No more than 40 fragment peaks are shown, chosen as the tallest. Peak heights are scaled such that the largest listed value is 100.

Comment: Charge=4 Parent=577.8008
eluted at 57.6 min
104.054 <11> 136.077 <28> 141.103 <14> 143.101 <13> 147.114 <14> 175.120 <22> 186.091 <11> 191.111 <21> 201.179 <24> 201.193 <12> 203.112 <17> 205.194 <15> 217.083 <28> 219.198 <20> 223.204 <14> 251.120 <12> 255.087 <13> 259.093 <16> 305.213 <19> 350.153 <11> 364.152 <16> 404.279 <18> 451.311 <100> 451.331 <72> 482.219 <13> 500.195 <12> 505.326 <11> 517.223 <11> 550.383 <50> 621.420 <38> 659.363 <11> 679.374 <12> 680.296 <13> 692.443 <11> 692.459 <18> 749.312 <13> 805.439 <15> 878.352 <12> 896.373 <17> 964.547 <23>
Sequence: TTGQEYSELLSEFMAAVK(+304.21)
P(correct): 90%
PTMs: an iTRAQ 8-plex tag on K18 | Formula: C95[13C]7H162N23[15N]O34S | Calculated mass: 2307.1611 Da | Precursor mass error: +5.6 ppm | Bond coverage: 5 of 17 | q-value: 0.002 | Order taken from the database: T1-E5, Y6-M14
Ions assigned: [(451.311, "y1"), (550.383, "y2"), (621.420, "y3"), (692.459, "y4"), (517.223, "b5"), (500.195, "b5-NH3"), (749.312, "b7-H2O"), (878.352, "b8-H2O"), (350.153, "int. FMA"), (104.054, "imm M"), (136.077, "imm Y"), (305.213, "whole tag")]

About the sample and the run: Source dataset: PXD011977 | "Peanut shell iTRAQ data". The sample derives from Arachis hypogaea. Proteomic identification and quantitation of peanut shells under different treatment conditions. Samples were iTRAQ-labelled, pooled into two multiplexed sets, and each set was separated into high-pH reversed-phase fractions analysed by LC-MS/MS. The sample: run type: fraction series; material: shell; extract: high-pH reversed-phase peptide fraction; itraq channels: mixed treatment conditions. Enzyme: trypsin. Instrument for these spectra: TripleTOF 5600.